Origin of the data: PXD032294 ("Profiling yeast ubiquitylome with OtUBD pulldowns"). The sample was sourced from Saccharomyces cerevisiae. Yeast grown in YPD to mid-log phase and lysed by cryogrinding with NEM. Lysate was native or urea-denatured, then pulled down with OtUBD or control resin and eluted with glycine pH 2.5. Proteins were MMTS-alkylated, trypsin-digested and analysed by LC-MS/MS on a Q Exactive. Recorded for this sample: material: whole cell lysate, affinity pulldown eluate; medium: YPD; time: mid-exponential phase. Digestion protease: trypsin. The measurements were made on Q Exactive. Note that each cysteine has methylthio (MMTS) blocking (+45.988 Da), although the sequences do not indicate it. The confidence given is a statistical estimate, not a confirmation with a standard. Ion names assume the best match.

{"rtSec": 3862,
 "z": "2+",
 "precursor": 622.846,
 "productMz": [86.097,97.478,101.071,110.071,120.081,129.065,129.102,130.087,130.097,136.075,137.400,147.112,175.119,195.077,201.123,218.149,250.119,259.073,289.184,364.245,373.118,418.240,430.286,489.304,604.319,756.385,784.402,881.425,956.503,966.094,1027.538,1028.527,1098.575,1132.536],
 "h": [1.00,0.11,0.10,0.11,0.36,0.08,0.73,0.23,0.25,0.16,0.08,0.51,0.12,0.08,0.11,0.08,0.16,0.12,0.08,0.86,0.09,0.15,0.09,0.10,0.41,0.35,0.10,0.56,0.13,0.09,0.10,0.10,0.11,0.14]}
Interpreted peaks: y1 +K = 147.112; y2 +A = 218.149; y3 +A = 289.184; y5 +LS = 489.304; y6 +D = 604.319; b6 = 756.385; b8 +LS = 956.503; b9 +A = 1027.538; b10 +A = 1098.575; y1-H2O = 129.102; y1-NH3 = 130.087; y2-NH3 = 201.123; imm L/I = 86.097
Candidate peptides:
  LREIEDLSAAK: high
Mods: none
Explained intensity: 50%
Bond coverage: 5 of 10
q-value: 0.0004
Source protein: PAB1-binding protein 2 (PBP2, P38151)
Measured neutral mass: 1243.677 Da
Stretches of unproven order: L1-E5, L7-S8